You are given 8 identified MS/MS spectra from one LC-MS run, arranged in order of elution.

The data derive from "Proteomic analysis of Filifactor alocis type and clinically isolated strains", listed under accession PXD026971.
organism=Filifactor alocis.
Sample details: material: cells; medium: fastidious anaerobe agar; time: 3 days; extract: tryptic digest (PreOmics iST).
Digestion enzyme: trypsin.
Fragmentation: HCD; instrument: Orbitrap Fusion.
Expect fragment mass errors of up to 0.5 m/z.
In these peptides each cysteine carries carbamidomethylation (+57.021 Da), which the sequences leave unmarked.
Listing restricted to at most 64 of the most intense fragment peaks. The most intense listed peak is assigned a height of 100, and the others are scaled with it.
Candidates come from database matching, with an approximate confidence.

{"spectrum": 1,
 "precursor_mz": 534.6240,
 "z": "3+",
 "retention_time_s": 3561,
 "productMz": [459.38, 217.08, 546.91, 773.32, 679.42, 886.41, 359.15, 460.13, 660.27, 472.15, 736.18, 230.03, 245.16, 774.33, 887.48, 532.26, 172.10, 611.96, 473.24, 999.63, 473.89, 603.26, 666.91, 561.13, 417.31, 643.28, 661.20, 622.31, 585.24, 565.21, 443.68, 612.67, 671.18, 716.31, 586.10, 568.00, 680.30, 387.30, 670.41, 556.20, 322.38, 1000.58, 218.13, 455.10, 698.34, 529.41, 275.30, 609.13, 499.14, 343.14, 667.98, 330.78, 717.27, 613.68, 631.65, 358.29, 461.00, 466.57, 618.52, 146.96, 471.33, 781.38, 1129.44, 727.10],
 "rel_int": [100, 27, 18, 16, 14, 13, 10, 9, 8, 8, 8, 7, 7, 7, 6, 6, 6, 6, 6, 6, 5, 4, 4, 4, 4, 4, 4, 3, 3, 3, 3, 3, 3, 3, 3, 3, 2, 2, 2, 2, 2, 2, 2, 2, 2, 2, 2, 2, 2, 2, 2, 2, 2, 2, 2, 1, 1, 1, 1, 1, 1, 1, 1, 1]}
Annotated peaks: 417.31 = y4 | 532.26 = y5 +D | 660.27 = y6 +Q | 773.32 = y7 +L | 387.30 = y7^2+ | 886.41 = y8 +I | 443.68 = y8^2+ | 999.63 = y9 +I | 622.31 = y11^2+ +DE | 679.42 = y12^2+ +N | 736.18 = y13^2+ +I | 245.16 = b2 +MI | 359.15 = b3 +N | 603.26 = b5 +DE | 716.31 = b6 +I | 643.28 = y6-NH3 | 585.24 = b5-H2O | 217.08 = a2 | 661.20 = y6 iso1 | 717.27 = b6 iso1 | 774.33 = y7 iso1 | 887.48 = y8 iso1 | 1000.58 = y9 iso1
Rank 1: MINDEIILQDAAKK [0.99]
Explained intensity: 41%

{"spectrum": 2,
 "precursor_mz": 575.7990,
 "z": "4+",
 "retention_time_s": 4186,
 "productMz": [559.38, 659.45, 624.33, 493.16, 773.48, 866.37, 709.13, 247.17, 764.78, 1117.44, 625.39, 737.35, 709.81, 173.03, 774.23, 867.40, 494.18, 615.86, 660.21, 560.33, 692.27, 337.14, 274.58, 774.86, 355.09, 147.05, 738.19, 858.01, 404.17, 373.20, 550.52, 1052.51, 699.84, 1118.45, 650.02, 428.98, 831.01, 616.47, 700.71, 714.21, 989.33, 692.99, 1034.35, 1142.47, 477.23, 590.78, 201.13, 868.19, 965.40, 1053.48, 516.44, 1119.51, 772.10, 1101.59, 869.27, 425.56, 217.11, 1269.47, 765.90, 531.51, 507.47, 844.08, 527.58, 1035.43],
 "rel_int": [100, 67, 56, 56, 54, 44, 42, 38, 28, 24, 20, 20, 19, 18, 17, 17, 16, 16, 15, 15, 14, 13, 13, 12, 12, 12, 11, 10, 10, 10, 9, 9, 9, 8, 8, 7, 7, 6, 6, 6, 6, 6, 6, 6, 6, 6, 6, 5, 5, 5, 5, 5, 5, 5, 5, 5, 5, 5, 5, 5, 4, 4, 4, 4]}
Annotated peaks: 147.05 = y1 +K | 404.17 = y4 +GSL | 1117.44 = y10 | 559.38 = y10^2+ | 373.20 = y10^3+ | 615.86 = y11^2+ +I | 659.45 = y12^2+ +S | 709.13 = y13^2+ +V | 773.48 = y14^2+ +E | 692.27 = y18^3+ | 355.09 = b3 +EPQ | 699.84 = y13-H2O^2+ | 337.14 = b3-H2O | 493.16 = b4-H2O | 624.33 = b5-H2O | 737.35 = b6-H2O | 866.37 = b7-H2O | 1052.51 = b9-H2O | 550.52 = y10-H2O^2+ or b14-H2O^3+ | 494.18 = b4-H2O iso1 | 625.39 = b5-H2O iso1 | 738.19 = b6-H2O iso1 | 867.40 = b7-H2O iso1 | 1118.45 = y10 iso1
Rank 1: EPQRMIEVSIPVRMDDGSLK [0.90]
Explained intensity: 65%

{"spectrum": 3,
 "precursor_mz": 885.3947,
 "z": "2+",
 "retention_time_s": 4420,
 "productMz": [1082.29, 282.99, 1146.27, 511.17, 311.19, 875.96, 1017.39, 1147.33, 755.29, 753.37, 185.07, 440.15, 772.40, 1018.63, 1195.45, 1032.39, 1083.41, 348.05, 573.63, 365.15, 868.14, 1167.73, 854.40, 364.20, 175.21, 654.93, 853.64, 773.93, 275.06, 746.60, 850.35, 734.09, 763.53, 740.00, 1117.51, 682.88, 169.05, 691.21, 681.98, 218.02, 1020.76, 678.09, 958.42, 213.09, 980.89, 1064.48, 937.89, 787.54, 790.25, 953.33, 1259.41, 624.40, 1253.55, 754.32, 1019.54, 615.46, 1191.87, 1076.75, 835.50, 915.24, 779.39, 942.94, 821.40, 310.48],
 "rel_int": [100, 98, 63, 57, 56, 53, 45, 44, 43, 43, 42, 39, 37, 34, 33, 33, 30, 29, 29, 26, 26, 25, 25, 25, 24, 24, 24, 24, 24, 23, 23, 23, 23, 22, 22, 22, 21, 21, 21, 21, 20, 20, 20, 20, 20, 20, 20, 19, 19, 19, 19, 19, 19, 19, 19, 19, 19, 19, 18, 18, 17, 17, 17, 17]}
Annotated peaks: 218.02 = y2 +AK | 365.15 = y3 +M[Oxidation] | 755.29 = y6 +NM[Oxidation]E | 854.40 = y7 +V | 1017.39 = y8 +Y | 1146.27 = y9 +E | 573.63 = y9^2+ | 311.19 = b2 +FY | 440.15 = b3 +E | 511.17 = b4 +A | 624.40 = b5 +I | 753.37 = b6 +E | 282.99 = a2 | 1259.41 = y10 or b10-NH3 | 875.96 = precursor-H2O^2+ | 754.32 = b6 iso1 | 1147.33 = y9 iso1
Rank 1: FYEAIEYVNM[Oxidation]EM[Oxidation]AK [0.99]
Explained intensity: 38%

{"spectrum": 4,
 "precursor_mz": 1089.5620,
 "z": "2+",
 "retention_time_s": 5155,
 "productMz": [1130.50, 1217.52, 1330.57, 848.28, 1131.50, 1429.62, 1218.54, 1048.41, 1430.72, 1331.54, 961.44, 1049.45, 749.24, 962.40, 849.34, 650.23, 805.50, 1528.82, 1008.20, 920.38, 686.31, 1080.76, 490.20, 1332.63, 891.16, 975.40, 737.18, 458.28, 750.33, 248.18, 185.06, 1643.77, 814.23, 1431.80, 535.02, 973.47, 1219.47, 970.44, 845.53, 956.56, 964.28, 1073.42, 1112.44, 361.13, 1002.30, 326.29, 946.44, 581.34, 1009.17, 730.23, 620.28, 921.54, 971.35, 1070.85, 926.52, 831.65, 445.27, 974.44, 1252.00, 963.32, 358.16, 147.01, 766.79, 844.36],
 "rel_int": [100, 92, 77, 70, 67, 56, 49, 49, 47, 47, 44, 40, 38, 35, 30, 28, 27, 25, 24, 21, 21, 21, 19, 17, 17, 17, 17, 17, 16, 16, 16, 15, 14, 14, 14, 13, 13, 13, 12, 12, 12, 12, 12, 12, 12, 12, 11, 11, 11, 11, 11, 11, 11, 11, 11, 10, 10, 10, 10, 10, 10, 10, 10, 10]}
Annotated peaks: 147.01 = y1 +K | 248.18 = y2 +T | 361.13 = y3 +L | 490.20 = y4 +E | 920.38 = y8 | 1130.50 = y10 +PL | 1217.52 = y11 +S | 1330.57 = y12 +L | 1429.62 = y13 +V | 1528.82 = y14 +V | 1643.77 = y15 +D | 535.02 = b5 | 650.23 = b6 +D | 749.24 = b7 +V | 848.28 = b8 +V | 961.44 = b9 +L | 1048.41 = b10 +S | 1080.76 = precursor-H2O^2+ | 750.33 = b7 iso1 | 849.34 = b8 iso1 | 921.54 = y8 iso1 | 962.40 = b9 iso1 | 1049.45 = b10 iso1 | 1131.50 = y10 iso1 | 1218.54 = y11 iso1 | 1331.54 = y12 iso1 | 1430.72 = y13 iso1
Rank 1: YKGDADVVLSPLDSVEELTK [0.99]
Explained intensity: 68%

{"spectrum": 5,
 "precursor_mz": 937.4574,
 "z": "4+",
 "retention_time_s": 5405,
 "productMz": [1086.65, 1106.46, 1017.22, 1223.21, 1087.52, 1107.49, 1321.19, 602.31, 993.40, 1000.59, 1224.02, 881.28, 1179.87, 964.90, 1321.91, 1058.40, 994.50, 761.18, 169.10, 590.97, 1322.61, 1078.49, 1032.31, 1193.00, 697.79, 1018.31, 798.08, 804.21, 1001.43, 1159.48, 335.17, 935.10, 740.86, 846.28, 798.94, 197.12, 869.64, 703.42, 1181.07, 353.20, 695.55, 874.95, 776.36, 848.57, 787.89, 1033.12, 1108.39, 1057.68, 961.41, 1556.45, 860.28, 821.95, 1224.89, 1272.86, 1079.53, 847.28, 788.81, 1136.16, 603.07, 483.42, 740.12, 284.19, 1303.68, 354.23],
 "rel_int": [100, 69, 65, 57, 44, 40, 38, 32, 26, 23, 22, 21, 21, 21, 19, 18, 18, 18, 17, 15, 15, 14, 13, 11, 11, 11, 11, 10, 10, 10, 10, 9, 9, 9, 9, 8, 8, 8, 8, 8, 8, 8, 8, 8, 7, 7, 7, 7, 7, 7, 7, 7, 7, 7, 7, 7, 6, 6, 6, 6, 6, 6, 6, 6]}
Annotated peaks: 961.41 = y8 | 964.90 = y16^2+ | 1000.59 = y17^2+ +A | 1086.65 = y19^2+ +GD | 1136.16 = y20^2+ +V | 1179.87 = y21^2+ +S | 1223.21 = y22^2+ +S | 1272.86 = y23^2+ +V | 1321.19 = y24^2+ +P | 881.28 = y24^3+ | 1159.48 = y31^3+ | 846.28 = b8 | 993.40 = b9 +F | 1106.46 = b10 +I | 602.31 = b11^2+ +P | 695.55 = b13^2+ +VS | 1078.49 = a10 | 1058.40 = y9-H2O or y18^2+ | 994.50 = b9 iso1 | 1107.49 = b10 iso1
Rank 1: ATVTADRMFIPVSSVGDAFGLTRDYDYTYSQATK [0.90]
Explained intensity: 52%

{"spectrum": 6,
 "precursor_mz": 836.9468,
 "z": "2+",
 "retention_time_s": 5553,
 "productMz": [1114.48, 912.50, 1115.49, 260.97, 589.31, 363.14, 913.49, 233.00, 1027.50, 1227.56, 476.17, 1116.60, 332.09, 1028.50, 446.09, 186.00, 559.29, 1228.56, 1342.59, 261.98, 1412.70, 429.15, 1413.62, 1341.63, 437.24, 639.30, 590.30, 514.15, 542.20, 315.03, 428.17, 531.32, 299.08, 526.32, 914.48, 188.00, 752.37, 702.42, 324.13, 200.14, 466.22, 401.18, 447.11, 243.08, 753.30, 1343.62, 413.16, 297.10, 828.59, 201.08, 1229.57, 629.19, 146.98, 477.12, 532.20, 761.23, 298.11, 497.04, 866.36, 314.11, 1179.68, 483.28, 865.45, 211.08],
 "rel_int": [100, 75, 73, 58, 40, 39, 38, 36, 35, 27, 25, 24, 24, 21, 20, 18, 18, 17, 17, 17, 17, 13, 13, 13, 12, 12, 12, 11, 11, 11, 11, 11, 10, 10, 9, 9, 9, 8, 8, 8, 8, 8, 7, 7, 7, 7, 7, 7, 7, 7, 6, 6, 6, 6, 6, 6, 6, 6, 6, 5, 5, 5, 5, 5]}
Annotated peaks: 146.98 = y1 +K | 363.14 = y3 +TD | 476.17 = y4 +I | 589.31 = y5 +L | 702.42 = y6 +I | 912.50 = y8 +PL | 1027.50 = y9 +D | 514.15 = y9^2+ | 1114.48 = y10 +S | 1227.56 = y11 +L | 1341.63 = y12 +N | 1412.70 = y13 +A | 260.97 = b2 +ME | 332.09 = b3 +A | 446.09 = b4 +N | 559.29 = b5 +L | 761.23 = b7 +SD | 243.08 = b2-H2O | 314.11 = b3-H2O | 315.03 = b3-NH3 | 428.17 = b4-H2O | 429.15 = b4-NH3 | 542.20 = b5-NH3 | 629.19 = b6-NH3 | 233.00 = a2 | 447.11 = b4 iso1 | 477.12 = y4 iso1 | 590.30 = y5 iso1 | 913.49 = y8 iso1 | 1028.50 = y9 iso1 | 1115.49 = y10 iso1 | 1228.56 = y11 iso1 | 1413.62 = y13 iso1
Rank 1: MEANLSDPLILITDK [0.99]
Explained intensity: 74%

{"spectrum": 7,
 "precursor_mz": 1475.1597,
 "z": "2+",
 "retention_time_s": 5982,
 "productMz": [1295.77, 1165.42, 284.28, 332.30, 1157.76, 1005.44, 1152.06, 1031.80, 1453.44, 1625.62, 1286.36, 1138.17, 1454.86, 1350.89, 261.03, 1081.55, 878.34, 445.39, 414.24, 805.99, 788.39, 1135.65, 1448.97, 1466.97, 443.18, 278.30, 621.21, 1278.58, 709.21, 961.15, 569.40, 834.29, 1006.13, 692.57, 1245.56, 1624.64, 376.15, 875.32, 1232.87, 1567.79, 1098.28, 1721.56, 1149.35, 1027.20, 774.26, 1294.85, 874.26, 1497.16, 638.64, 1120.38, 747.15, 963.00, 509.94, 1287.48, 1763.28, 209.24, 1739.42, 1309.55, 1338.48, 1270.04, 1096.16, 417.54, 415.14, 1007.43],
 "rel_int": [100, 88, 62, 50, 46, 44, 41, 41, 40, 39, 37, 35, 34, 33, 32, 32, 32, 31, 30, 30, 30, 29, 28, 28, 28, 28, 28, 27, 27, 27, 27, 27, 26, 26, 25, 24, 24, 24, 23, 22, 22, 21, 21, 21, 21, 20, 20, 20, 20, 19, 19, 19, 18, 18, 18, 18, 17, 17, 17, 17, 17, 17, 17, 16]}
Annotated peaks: 284.28 = y2 +HK | 569.40 = y5 +VAD | 874.26 = y8 +AAY | 1005.44 = y9 +M | 1120.38 = y10 +D | 1338.48 = y12 +FA | 1453.44 = y13 +D | 1165.42 = y21^2+ | 621.21 = b5 | 788.39 = b7-NH3 | 1309.55 = b11-NH3
Rank 1: TMQPYAIYNEDGLDFADMAAYVADHK [0.90]
Explained intensity: 21%

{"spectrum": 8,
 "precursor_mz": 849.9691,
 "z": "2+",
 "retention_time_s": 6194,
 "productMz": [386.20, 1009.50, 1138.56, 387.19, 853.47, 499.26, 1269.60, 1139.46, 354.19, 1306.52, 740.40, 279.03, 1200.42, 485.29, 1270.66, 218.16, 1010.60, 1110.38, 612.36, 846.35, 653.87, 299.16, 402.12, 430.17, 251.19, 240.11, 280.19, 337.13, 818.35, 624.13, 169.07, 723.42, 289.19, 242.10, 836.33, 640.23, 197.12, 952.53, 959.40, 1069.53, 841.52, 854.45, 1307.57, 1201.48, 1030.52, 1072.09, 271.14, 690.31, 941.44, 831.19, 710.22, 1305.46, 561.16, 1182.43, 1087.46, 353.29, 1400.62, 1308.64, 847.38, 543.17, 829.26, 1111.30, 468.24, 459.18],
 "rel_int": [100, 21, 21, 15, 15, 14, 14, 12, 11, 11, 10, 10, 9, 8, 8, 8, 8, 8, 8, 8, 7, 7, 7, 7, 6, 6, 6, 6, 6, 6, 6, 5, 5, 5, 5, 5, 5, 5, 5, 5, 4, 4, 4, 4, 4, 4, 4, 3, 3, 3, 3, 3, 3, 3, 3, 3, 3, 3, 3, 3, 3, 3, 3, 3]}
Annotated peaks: 218.16 = y2 +AK | 289.19 = y3 +A | 386.20 = y4 +P | 499.26 = y5 +I | 612.36 = y6 +L | 740.40 = y7 +Q | 853.47 = y8 +L | 952.53 = y9 +V | 1009.50 = y10 +G | 1138.56 = y11 +E | 1269.60 = y12 +M | 1400.62 = y13 +M | 242.10 = b3 +AGL | 299.16 = b4 +G | 430.17 = b5 +M | 561.16 = b6 +M | 690.31 = b7 +E | 846.35 = b9 +GV | 959.40 = b10 +L | 1087.46 = b11 +Q | 1200.42 = b12 +L | 723.42 = y7-NH3 | 543.17 = b6-H2O | 941.44 = b10-H2O | 1069.53 = b11-H2O | 402.12 = a5 | 818.35 = a9 | 387.19 = y4 iso1 | 847.38 = b9 iso1 | 854.45 = y8 iso1 | 1010.60 = y10 iso1 | 1139.46 = y11 iso1 | 1201.48 = b12 iso1 | 1270.66 = y12 iso1
Rank 1: AGLGMMEGVLQLIPAAK [0.99]
Explained intensity: 70%